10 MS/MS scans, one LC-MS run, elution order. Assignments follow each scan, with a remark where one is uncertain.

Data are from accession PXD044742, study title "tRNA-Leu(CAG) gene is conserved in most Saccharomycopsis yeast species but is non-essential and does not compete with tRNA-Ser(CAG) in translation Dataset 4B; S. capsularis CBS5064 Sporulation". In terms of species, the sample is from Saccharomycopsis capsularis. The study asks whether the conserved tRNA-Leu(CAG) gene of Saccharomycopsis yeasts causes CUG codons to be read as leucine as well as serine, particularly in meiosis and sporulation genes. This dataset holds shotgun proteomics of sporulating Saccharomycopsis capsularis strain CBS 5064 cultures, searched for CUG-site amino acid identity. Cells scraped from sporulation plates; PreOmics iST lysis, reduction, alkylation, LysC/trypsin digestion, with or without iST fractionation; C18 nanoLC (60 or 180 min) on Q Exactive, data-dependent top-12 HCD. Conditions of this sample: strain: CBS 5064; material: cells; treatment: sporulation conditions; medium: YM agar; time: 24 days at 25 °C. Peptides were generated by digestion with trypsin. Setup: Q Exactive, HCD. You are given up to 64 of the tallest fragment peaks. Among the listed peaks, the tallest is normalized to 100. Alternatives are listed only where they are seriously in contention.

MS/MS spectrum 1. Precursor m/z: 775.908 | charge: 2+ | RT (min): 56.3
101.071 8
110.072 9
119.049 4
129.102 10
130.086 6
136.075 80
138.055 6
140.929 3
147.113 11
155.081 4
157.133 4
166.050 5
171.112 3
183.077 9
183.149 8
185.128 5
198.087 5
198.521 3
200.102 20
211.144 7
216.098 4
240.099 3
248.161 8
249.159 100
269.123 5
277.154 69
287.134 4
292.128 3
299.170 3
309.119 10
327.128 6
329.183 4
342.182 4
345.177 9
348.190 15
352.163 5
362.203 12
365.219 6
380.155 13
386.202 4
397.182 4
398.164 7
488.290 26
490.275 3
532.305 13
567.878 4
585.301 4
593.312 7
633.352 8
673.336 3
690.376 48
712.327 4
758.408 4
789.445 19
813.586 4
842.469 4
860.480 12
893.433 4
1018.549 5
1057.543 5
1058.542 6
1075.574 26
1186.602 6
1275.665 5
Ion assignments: y7 690.376 | y12 1075.574 | y8 789.445 | y5 532.305 | y3 362.203 | y9 860.480 | y1 147.113 | y1-H2O 129.102 | y3-NH3 345.177 | y6 633.352 | y2 248.161 | y1-NH3 130.086 | y12-NH3 1058.542 | y13-H2O 1186.602 | y14 1275.665 | y11 1018.549 | internal-GGT-H2O 198.087 | internal-TGLN 386.202 | internal-GGT 216.098 | internal-LNT 329.183 | y9-H2O 842.469 | internal-GGTA 287.134
ID: C(cam)LAQ(deam)GGTAVGTGLNTK picked at isotope +2, probability 0.50 or C(cam)LAQGGTAVGTGLNTK picked at isotope +3, probability 0.40
Deamidation and a 13C precursor both add about 1 Da.

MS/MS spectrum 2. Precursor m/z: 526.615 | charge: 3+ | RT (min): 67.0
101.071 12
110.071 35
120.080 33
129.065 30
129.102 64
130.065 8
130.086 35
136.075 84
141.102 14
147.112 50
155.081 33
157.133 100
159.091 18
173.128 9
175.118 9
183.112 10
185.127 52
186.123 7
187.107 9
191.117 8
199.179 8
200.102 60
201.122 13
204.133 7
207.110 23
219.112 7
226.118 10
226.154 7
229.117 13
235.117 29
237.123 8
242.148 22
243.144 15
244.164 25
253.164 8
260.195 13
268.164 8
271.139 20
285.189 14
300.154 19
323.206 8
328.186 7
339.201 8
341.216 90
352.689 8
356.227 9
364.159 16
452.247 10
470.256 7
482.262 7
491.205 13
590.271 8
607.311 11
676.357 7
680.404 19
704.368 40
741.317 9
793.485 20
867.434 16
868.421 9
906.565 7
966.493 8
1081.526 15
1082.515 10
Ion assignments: no ion series assigned
ID: not identified

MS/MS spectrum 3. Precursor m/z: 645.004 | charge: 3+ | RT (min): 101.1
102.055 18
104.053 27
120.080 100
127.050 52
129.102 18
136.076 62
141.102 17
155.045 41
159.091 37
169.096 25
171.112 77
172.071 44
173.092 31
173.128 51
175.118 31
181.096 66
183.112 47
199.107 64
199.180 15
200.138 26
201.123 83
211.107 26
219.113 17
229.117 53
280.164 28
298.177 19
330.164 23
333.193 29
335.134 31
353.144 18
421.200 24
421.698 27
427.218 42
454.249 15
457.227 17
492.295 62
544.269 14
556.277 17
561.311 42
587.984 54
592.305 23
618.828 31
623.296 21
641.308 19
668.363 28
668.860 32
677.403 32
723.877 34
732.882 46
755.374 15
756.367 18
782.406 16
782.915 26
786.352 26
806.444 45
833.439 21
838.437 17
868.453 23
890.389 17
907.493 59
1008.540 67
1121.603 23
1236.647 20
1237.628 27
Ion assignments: immonium F 120.080 | y8 1008.540 | y4 492.295 | y7 907.493 | y15 3+ 587.984 | y12 2+ 732.882 | y6 806.444 | b2 172.071 | internal-PTVE 427.218 | y9 2+ 561.311 | b2-NH3 155.045 | y12-H2O 2+ 723.877 | y11 2+ isotope 668.860 | y5 677.403 | y1 175.118 | y10 2+ 618.828 | y11 2+ 668.363 | internal-TVE 330.164 | y10 1236.647 | internal-PTVEVD 641.308 | b4-NH3 353.144 | immonium E 102.055 | internal-EVDL 457.227 | y13 2+ 782.406 | y7 2+ 454.249
ID: GNPTVEVDLTTEK(cam)GLFR, probability 0.75

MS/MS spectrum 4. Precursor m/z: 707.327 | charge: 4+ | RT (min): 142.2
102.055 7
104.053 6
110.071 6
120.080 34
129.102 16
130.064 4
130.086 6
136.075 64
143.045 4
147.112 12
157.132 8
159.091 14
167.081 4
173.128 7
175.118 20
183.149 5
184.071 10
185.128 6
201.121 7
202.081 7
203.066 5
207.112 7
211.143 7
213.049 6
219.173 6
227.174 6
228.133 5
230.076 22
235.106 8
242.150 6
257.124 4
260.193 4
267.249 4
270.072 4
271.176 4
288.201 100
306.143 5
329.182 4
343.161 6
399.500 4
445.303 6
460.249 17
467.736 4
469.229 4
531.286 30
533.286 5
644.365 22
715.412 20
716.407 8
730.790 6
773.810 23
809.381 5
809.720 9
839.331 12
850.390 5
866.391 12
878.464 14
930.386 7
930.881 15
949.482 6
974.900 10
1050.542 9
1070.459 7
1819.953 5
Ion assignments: y2 288.201 | immonium Y 136.075 | immonium F 120.080 | y5 531.286 | b15 2+ 773.810 | y6 644.365 | b2 230.076 | y1 175.118 | y7 715.412 | y4 460.249 | b18-NH3 2+ 930.881 | y8 878.464 | b16 2+ 839.331 | y25 3+ 866.391 | b19 2+ 974.900 | y23 3+ isotope 809.720 | y10 1050.542 | internal-AY 235.106 | internal-AI-CO 157.132 | a2 202.081 | b18-H2O 2+ 930.386 | internal-AY-CO 207.112 | internal-VT-CO 173.128 | internal-VT 201.121 | internal-IAG 242.150 | internal-AI 185.128 | immonium H 110.071 | y9 949.482 | immonium M 104.053 | b2-NH3 213.049 | internal-AYA 306.143 | y23 3+ 809.381 | b3-NH3 270.072 | y2-NH3 271.176
ID: NDGNPATHAFVASPEMVTAYAIAGDLR and a potassium ion in place of a proton (+37.956 Da), position not fixed by the fragments, probability 0.40

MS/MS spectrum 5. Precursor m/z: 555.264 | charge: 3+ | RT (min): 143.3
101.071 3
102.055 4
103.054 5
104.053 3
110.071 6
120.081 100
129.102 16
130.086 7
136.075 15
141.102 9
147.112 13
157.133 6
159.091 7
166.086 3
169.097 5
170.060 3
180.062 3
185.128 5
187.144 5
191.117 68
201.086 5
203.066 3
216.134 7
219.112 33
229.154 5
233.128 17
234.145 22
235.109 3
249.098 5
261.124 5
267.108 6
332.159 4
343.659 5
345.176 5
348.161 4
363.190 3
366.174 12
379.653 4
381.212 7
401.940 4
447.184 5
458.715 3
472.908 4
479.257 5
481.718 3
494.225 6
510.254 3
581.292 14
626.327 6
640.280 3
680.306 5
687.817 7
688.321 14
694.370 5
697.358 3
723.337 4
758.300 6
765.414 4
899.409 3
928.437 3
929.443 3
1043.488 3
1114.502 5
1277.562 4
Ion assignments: immonium F 120.081 | a2 191.117 | b2 219.112 | y2 234.145 | internal-PY-CO 233.128 | y1-H2O 129.102 | immonium Y 136.075 | y1 147.112 | internal-AP-CO 141.102 | y2-H2O 216.134 | immonium W 159.091 | y11 2+ 687.817 | y1-NH3 130.086 | b7 758.300 | y4 494.225 | internal-AP 169.097 | internal-PY 261.124 | y3-H2O 345.176 | y5 680.306 | y9 1114.502 | immonium E 102.055 | y10 1277.562 | internal-APY 332.159 | y12 2+ 723.337 | immonium M 104.053 | y8 1043.488 | y3 363.190 | internal-YA 235.109
ID: AFAPYADLIWMESK, carrying a sodium ion in place of a proton (+21.982 Da) at an undetermined site, probability 0.90

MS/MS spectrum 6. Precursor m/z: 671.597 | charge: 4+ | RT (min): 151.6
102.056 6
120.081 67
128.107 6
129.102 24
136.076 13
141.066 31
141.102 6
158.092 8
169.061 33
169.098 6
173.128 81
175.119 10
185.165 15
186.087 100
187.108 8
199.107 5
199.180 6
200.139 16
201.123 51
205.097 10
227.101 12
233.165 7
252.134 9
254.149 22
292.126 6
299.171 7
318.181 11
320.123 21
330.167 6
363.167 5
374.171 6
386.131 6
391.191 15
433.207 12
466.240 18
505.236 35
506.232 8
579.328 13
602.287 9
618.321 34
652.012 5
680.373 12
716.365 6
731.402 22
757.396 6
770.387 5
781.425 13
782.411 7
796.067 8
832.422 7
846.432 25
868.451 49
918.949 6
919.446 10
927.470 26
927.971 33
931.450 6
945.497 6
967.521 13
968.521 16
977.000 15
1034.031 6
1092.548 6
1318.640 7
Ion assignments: b2 186.087 | immonium F 120.081 | y4 505.236 | y5 618.321 | b2-NH3 169.061 | y17 2+ isotope 927.971 | y17 2+ 927.470 | y7 846.432 | y6 731.402 | internal-DGF 320.123 | y3 391.191 | internal-IDGF 433.207 | internal-GFL 318.181 | y17-NH3 2+ isotope 919.446 | a2 158.092 | y13-H2O 2+ 782.411 | b3 299.171 | y3-NH3 374.171 | immonium E 102.056 | y21 3+ 757.396 | y17-NH3 2+ 918.949 | y8 945.497
ID: ANIDGFLVGGASLKPEFVDIINSRE and a sodium ion in place of a proton (+21.982 Da), position not fixed by the fragments, probability 0.40

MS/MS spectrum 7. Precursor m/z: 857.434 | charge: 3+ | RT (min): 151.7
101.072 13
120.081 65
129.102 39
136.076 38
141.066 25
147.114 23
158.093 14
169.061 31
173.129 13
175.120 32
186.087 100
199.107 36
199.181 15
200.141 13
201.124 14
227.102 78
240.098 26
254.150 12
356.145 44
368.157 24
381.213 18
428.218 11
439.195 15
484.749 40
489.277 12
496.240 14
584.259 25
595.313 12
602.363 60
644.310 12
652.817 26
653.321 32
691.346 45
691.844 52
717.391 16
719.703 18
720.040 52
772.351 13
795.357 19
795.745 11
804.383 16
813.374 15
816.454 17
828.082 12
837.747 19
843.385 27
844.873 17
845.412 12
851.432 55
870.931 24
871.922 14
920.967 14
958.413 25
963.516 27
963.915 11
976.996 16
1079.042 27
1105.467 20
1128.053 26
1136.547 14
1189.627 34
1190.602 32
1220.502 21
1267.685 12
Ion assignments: no ion series assigned
ID: no confident match

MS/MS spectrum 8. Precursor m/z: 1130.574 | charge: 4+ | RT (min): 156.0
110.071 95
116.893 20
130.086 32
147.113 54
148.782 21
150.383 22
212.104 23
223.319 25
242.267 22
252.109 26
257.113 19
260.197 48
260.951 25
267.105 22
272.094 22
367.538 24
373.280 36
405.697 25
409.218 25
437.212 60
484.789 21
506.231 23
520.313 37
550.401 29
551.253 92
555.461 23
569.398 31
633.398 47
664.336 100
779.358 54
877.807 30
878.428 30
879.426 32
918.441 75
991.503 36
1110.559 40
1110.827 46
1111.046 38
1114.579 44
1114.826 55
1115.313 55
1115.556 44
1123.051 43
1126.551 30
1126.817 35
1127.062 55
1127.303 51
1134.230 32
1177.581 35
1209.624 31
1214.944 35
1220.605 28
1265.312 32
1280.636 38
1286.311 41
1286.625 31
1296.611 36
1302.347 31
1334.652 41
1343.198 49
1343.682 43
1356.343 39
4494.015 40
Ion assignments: b6 664.336 | immonium H 110.071 | b5 551.253 | b4 437.212 | p-CH4SO 4+ isotope 1114.826 | y1 147.113 | b7 779.358 | y2 260.197 | y5 633.398 | p-CH4SO 4+ 1114.579 | y4 520.313 | y3 373.280 | b9 991.503 | b11 1177.581 | y1-NH3 130.086 | b8 isotope 879.426 | y5-CH4SO 569.398 | b8 878.428 | a4 409.218
ID: LGEHNIDVLEGNE(me)QFINAAKIITHPNFNGNTLD(me)NDIM(ox)LIK, probability 0.10 or LGEHNIDVLEGNE(me)QFINAAKIITHPNFNGNTLDND(me)IM(ox)LIK, probability 0.10 or LGEHNIDVLEGNEQFINAAKIITHPNFNGNTLD(me)ND(me)IM(ox)LIK, probability 0.05
The peaks do not settle the modification site.

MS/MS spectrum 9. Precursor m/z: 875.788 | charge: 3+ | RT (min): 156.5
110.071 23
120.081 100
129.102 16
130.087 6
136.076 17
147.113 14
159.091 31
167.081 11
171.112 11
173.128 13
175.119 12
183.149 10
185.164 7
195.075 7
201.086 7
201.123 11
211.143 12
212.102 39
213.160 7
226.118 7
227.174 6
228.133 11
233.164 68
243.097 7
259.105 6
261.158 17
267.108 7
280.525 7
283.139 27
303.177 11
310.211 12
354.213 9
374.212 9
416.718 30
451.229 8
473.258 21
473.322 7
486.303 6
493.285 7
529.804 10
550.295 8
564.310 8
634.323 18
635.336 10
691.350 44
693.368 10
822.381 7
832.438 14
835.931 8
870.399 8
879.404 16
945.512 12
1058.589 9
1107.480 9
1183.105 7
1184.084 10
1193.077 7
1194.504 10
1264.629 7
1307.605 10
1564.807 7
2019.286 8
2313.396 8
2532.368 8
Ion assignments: immonium F 120.081 | a2 233.164 | y7 691.350 | internal-PNA 283.139 | immonium H 110.071 | y6 634.323 | b2 261.158 | y9 879.404 | y1 175.119 | y3 303.177 | y12 1194.504 | y13 1307.605 | y11 1107.480 | y4 374.212 | y16 2+ 835.931 | internal-ALEH 451.229 | y23 2+ 1183.105 | y8 822.381
ID: FLPNAVALEHLILSNNGMGP(ox)FAGAR, probability 0.40

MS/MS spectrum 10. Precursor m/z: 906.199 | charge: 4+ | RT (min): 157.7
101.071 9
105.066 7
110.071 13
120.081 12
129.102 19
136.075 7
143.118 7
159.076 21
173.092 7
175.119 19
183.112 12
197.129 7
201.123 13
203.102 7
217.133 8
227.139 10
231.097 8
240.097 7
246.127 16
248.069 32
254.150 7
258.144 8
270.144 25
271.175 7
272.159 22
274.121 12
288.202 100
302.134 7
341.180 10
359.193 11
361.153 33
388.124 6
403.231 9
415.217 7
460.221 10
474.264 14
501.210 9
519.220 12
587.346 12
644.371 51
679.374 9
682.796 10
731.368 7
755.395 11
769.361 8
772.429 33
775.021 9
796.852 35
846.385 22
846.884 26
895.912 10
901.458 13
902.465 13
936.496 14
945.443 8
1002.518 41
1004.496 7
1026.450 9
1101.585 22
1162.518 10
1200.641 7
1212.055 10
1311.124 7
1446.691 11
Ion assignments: y2 288.202 | y6 644.371 | y9 1002.518 | y7 772.429 | internal-ISC(cam) 361.153 | internal-SC(cam) 248.069 | y10 1101.585 | b3 272.159 | b2 159.076 | y1 175.119 | y4 474.264 | internal-IS 201.123 | immonium H 110.071 | y5 587.346 | internal-IS-H2O 183.112 | b5 519.220 | immonium F 120.081 | y7-NH3 755.395 | b4 359.193 | internal-ISC(cam)V 460.221 | b4-H2O 341.180 | b5-H2O 501.210 | immonium Q 101.071 | y3 403.231 | internal-TE 231.097 | internal-GIS 258.144 | b3-H2O 254.150 | y2-NH3 271.175 | internal-TE-CO 203.102 | internal-VP 197.129
ID: TGISC(cam)VVPFASHVDQTEHDLDVIVTEQGLADLR, probability 0.90
Elemental formula: C156H249N43O54S